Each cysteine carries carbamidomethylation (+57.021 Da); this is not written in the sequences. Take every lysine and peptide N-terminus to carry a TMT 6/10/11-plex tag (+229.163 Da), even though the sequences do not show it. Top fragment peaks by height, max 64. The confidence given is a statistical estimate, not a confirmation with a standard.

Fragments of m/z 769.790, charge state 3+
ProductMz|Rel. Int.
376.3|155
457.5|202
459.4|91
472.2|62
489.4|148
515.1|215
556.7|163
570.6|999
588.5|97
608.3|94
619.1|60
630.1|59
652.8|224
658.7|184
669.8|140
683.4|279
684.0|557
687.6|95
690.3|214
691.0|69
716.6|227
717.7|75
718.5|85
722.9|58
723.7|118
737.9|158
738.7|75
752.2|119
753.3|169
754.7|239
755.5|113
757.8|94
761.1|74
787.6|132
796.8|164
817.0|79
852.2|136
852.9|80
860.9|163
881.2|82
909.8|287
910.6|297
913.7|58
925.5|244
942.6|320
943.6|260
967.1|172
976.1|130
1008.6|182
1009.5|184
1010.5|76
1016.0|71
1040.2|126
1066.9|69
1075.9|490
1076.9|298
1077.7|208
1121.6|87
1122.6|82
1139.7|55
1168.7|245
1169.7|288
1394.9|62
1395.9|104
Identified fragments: {"y1": 376.3, "b5^2": 457.5, "b3": 459.4, "y2": 489.4, "b7^2": 570.6, "y3": 588.5, "b8^2": 619.1, "b9^2": 683.4, "y4": 716.6, "y4 isotope": 717.7, "b10-H2O^2": 722.9, "b11-H2O^2": 787.6, "b11^2": 796.8, "b12^2": 860.9, "b5": 913.7, "y12^2 or y6-NH3": 925.5, "y6": 942.6, "y13^2": 976.1, "b7": 1139.7, "y8": 1168.7, "y10": 1394.9}
Peptide: GATPKPEPEPEQVIK
Probability: 99%
Share of listed intensity explained: 36%
Cleavages seen: 10 of 14
Precursor neutral mass: 2306.348 Da
Order not fixed by the main ion series: G1-A2, P4-K5, P6-E7, P10-E11

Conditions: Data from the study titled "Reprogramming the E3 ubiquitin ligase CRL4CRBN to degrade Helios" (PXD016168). The sample is from Homo sapiens. Sample conditions: run type: fraction series; strain: Jurkat; material: cells; health: T-cell acute lymphoblastic leukemia cell line; time: 4 hours; tmt channels: vehicle (DMSO) x3, ALV1 1 µM, ALV2 1 µM; fraction: 23. The digestion used trypsin. Mass spectrometer Orbitrap Fusion Lumos, fragmentation CID. Fragment tolerance: 0.5 m/z.